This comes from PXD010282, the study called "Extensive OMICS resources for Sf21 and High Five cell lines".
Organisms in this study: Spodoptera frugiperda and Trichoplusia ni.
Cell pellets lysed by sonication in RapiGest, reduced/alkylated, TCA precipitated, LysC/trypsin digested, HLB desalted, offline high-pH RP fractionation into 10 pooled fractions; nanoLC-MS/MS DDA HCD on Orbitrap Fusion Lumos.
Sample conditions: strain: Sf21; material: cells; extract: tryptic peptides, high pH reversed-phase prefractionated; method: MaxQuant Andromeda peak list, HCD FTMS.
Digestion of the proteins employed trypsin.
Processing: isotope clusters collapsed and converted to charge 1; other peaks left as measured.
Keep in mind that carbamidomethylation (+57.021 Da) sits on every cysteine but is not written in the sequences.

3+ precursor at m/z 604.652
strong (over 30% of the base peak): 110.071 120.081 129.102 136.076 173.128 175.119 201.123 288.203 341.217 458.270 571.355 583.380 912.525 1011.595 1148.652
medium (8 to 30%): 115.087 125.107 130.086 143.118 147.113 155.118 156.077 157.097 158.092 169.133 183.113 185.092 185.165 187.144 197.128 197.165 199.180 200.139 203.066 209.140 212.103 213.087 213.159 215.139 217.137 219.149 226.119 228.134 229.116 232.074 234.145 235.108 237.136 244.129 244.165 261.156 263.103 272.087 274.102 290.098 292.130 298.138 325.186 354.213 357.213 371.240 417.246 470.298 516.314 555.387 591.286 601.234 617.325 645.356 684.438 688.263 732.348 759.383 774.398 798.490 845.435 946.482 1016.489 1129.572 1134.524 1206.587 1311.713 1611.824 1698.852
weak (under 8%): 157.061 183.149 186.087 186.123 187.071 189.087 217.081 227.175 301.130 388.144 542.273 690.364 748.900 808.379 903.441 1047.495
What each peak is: 110.07 Imm-H, 175.12 y1+, 912.53 y8+, 1148.65 y10+, 173.13 a2+, 458.27 y4+, 1011.60 y9+, 341.22 internal NLL, 136.08 Imm-Y, 571.36 y5+, 201.12 b2+, 371.24 y3+, 1311.71 y11+, 1698.85 y15+, 354.21 y3-NH3+, 183.11 b2-H2O+, 158.09 y1-NH3+, 274.10 internal SDA, 684.44 y6+, 298.14 b3-H2O+, 1611.82 y14+, 388.14 internal SDAN, 186.12 y3++, 748.90 y13++
Proposed peptide: LSDANYHVNNLLSPVR, firm
Modifications: none | Calculated monoisotopic mass: 1810.9326 Da | Matched intensity: 42% | Cleavages seen: 12 of 15 | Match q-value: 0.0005 | Neutral mass: 1810.934 Da | Residues the ladder does not order: A4-N5, P14-V15